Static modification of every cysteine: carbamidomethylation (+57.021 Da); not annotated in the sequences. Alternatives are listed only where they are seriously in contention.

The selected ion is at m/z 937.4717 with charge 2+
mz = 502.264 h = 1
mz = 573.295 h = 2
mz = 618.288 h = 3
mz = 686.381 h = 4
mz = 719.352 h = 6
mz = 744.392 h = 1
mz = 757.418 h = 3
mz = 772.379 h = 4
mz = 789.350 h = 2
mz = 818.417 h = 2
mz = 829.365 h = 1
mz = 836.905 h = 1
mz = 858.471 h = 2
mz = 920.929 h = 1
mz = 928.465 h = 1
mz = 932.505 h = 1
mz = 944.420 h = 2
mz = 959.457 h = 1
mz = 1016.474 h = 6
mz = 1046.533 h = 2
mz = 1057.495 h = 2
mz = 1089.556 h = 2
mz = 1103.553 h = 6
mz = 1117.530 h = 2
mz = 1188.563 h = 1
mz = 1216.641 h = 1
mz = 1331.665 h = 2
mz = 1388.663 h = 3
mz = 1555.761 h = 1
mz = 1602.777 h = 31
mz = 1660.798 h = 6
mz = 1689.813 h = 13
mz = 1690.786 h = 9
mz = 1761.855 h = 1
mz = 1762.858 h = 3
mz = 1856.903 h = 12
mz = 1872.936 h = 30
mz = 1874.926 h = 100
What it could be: {"AISPGFLATGLGGNPEMNK": "near certain, 99%"}
Modified residues: none
Elemental formula: C82H132N22O26S
Theoretical neutral mass: 1872.9404 Da
Error: -6.2 ppm
Matched intensity: 27%
Bonds covered: 9 of 18
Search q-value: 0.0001
Source protein: NAD(P)-binding protein (PDIGIT_LOCUS453, A0A9W4U236)
Organism: Periconia digitata
Precursor neutral mass: 1872.929 Da
Specificity: one end was not made by the enzyme
Residues the ladder does not order: A1-I2, P4-F6, L11-G12, G13-N14, P15-K19
Fragment annotation:
m/z 618.288: y5
m/z 789.350: y7
m/z 959.457: y9
m/z 1016.474: y10
m/z 1117.530: y11
m/z 1188.563: y12
m/z 1602.777: y16
m/z 1689.813: y17
m/z 573.295: b6
m/z 686.381: b7
m/z 757.418: b8
m/z 858.471: b9
m/z 836.905: y17-NH3++
m/z 928.465: precursor-H2O++

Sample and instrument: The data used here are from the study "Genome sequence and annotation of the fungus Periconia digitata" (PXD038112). Origin (species): Periconia digitata. Experimental condition: strain: Y3 (CNCM I-4278); material: mycelium. Protein digestion was performed with trypsin. The instrument was timsTOF Pro.